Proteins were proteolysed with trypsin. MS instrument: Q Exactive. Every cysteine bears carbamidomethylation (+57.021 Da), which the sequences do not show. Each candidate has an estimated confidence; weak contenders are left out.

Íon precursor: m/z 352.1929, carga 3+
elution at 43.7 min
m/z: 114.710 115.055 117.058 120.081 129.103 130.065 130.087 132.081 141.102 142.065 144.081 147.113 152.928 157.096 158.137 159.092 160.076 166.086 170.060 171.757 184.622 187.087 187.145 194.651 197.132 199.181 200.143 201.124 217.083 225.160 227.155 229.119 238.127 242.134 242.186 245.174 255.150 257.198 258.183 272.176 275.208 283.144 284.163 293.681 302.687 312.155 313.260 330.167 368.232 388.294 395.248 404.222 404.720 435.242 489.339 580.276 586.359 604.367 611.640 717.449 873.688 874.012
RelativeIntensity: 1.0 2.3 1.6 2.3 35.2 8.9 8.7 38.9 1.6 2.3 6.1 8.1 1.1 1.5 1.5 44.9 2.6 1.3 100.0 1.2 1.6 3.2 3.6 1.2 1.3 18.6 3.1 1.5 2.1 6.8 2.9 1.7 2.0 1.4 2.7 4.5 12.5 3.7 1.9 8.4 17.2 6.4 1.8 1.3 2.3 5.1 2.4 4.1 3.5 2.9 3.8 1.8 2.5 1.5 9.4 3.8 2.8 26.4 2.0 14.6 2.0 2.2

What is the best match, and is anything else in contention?
MAFTDTIKK
Estimated confidence: 99%

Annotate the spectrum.
- 120.081: F immonium
- 129.103: y1-H2O+
- 130.087: y1-NH3+
- 147.113: y1+
- 194.651: y3++
- 245.174: y4++
- 257.198: y2-H2O+
- 258.183: y2-NH3+
- 275.208: y2+
- 293.681: y5-H2O++
- 302.687: y5++
- 388.294: y3+
- 489.339: y4+
- 586.359: y5-H2O+
- 604.367: y5+

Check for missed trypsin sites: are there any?
The enzyme failed to cut after K8, giving a count of 1.

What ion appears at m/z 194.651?
m/z 194.651 is labelled y3++, which refers to the last 3 residues (IKK), charge 2+.

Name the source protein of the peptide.
5-methylcytosine-specific restriction endonuclease McrA (HNP76_002305, A0A7W8GAS7, Treponema ruminis), residues 1 to 9.